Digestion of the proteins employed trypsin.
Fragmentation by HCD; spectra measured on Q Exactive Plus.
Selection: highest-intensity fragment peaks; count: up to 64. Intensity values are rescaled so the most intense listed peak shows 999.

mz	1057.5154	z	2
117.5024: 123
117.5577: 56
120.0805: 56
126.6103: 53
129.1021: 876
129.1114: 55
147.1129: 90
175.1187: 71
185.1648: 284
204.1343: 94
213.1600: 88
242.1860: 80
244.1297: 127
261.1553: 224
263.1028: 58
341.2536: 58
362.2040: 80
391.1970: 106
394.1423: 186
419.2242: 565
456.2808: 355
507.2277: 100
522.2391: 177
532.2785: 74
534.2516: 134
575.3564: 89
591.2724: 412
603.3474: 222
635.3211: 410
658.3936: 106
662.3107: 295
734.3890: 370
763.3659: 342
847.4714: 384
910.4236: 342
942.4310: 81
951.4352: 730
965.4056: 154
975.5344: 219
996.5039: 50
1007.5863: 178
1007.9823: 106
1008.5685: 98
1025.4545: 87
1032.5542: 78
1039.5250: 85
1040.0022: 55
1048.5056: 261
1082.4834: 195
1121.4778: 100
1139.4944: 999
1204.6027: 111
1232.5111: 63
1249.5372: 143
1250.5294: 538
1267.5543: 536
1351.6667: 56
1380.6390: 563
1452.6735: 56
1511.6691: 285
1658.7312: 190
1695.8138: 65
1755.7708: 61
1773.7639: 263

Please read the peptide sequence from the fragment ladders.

The precursor ion at m/z 1057.5154 carries charge 2+, so its neutral mass is 2113.016 Da.

y ladder as read from the C-terminus, with water plus a proton (19.018) as the base:
y1 147.1129: +128.0951 = K
y2 204.1343: +57.0214 = G
y3 261.1553: +57.0210 = G
y4 362.2040: +101.0487 = T
y5 419.2242: +57.0202 = G
y6 534.2516: +115.0274 = tentatively D
y7 591.2724: +57.0208 = G
y8 662.3107: +71.0383 = A
y9 763.3659: +101.0552 = T
y10 910.4236: +147.0577 = F
y11 1025.4545: +115.0309 = D
y12 1082.4834: +57.0289 = G
y13 1139.4944: +57.0110 = G
y14 1267.5543: +128.0599 = Q
y15 1380.6390: +113.0847 = L/I
y16 1511.6691: +131.0301 = M
y17 1658.7312: +147.0621 = F
y18 1773.7639: +115.0327 = D
The gap from the last y ion to the whole peptide (MH+) is 340.26, which corresponds to a gap, not read here

Reading from the N-terminal end, the b series starts at a proton (1.007):
b2 213.1600: +212.1527 = a gap that may be L/I + V (this step gives no order)
b3 341.2536: +128.0936 = K
b4 456.2808: +115.0272 = D
b5 603.3474: +147.0666 = F
b6 734.3890: +131.0416 = M
b7 847.4714: +113.0824 = L/I
b8 975.5344: +128.0630 = Q
b9 1032.5542: +57.0198 = G
b11 1204.6027: +172.0485 = a gap that may be D + G (this step gives no order)
b12 1351.6667: +147.0640 = F
b 1695.8138: +344.1471 = a gap, not read here

Putting the steps together: {212.1527}KDFMLQGGDFTAG{115.0274}GTGGK. This is not a full sequence. Read L as L or I.

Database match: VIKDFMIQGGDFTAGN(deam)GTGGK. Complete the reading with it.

212.1527: VI, 212.152 by calculation
115.0274: N(deam), 115.027 by calculation
Calculated mass 2113.015 Da; observed 2113.016 Da.

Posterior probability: 99%
Interpreted peaks:
ion	m/z
y13+	1139.49
y1-H2O+	129.10
y19++	951.44
y5+	419.22
y15+	1380.64
y14-NH3+	1250.53
y14+	1267.55
y7+	591.27
b7+	847.47
b6+	734.39
b4+	456.28
y10+	910.42
y9+	763.37
y8+	662.31
y16+	1511.67
a2+	185.16
y18+	1773.76
parent-H2O++	1048.51
y3+	261.16
b5+	603.35
b8+	975.53
y12+	1082.48
y17+	1658.73
DFM internal	394.14
KDFM internal	522.24
y14-H2O+	1249.54
y6+	534.25
y3-NH3+	244.13
b11+	1204.60
y20++	1007.98
KDF internal	391.20
DFMI internal	507.23
y13-H2O+	1121.48
y2+	204.13
y1+	147.11
a5+	575.36
b2+	213.16
y11+	1025.45
y19-H2O++	942.43
y4+	362.20
IK internal	242.19
b9+	1032.55
b16+	1695.81
y18-H2O+	1755.77
b3+	341.25
DF internal	263.10
b12+	1351.67
imm. F	120.08